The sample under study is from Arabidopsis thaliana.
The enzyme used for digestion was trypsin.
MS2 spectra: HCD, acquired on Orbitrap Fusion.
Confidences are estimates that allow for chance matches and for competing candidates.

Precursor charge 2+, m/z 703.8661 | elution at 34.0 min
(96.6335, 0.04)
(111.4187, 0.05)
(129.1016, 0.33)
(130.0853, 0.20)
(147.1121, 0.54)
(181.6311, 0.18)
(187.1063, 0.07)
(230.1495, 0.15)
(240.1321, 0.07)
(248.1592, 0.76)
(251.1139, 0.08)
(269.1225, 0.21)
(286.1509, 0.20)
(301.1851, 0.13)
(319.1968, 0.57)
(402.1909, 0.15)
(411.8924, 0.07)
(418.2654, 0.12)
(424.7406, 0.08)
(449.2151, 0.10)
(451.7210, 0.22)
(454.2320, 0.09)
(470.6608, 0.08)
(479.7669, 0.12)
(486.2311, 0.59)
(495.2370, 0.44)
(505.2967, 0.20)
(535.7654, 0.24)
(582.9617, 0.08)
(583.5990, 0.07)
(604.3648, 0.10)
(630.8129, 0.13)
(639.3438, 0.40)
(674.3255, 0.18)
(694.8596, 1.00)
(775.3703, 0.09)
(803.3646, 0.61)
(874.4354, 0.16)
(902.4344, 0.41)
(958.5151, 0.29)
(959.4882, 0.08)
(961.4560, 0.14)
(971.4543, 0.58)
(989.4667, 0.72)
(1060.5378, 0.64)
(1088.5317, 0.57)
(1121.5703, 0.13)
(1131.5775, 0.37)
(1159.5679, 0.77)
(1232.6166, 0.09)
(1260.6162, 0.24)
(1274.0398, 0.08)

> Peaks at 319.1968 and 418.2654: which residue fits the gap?
A residue mass of 99.0684, that of valine (V), matches the observed gap of 99.0686.

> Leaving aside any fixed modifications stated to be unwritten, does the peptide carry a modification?
No, there is none to report.

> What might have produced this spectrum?
  ERYPGAEVSVATK (confidence 0.99)

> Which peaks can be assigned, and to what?
129.1016: y1-18; 130.0853: y1-17; 147.1121: y1; 187.1063: int. VS; 230.1495: y2-18; 248.1592: y2; 269.1225: b2-17; 286.1509: b2; 301.1851: y3-18; 319.1968: y3; 402.1909: b7^2; 418.2654: y4; 449.2151: b3; 451.7210: b8^2; 454.2320: int. PGAEV; 479.7669: y10^2; 486.2311: b9-18^2; 495.2370: b9^2; 505.2967: y5; 535.7654: b10-18^2; 604.3648: y6; 630.8129: b12^2; 639.3438: y12^2; 674.3255: b6; 694.8596: precursor-18^2; 775.3703: a7; 803.3646: b7; 874.4354: a8; 902.4344: b8; 958.5151: y10; 971.4543: b9-18; 989.4667: b9; 1060.5378: a10; 1088.5317: b10; 1121.5703: y11; 1131.5775: a11; 1159.5679: b11; 1232.6166: a12; 1260.6162: b12

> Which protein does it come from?
Uncharacterized oxidoreductase At1g06690, chloroplastic (At1g06690, Q94A68), residues 132 to 144; it is shared, with other genes numbering 2.

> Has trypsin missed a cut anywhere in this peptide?
Yes; the enzyme missed 1, after R2.